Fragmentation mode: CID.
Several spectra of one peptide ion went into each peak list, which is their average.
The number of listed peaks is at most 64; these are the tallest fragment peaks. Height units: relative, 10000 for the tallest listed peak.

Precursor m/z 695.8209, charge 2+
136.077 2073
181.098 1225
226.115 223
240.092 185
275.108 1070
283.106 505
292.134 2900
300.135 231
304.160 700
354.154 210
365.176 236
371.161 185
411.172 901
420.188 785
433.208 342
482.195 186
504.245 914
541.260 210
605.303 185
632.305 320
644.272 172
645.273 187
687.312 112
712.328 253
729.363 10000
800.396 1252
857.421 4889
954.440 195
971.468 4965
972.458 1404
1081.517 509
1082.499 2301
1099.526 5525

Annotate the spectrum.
{"304.160": "y2", "433.208": "y3", "504.245": "y4", "632.305": "y5", "729.363": "y6", "365.176": "y6 2+", "800.396": "y7", "857.421": "y8", "971.468": "y9", "1099.526": "y10", "292.134": "b2", "420.188": "b3", "712.328": "y6-NH3", "954.440": "y9-NH3", "1081.517": "y10-H2O", "1082.499": "y10-NH3", "541.260": "y10-H2O 2+", "605.303": "y11-H2O 2+", "275.108": "b2-NH3", "644.272": "b6-H2O", "645.273": "b6-NH3", "687.312": "precursor-NH3 2+", "300.135": "int QNG", "136.077": "imm(Y)", "972.458": "y9 M+1"}

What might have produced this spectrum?
YQQNGAPQAEER (prob. 99%)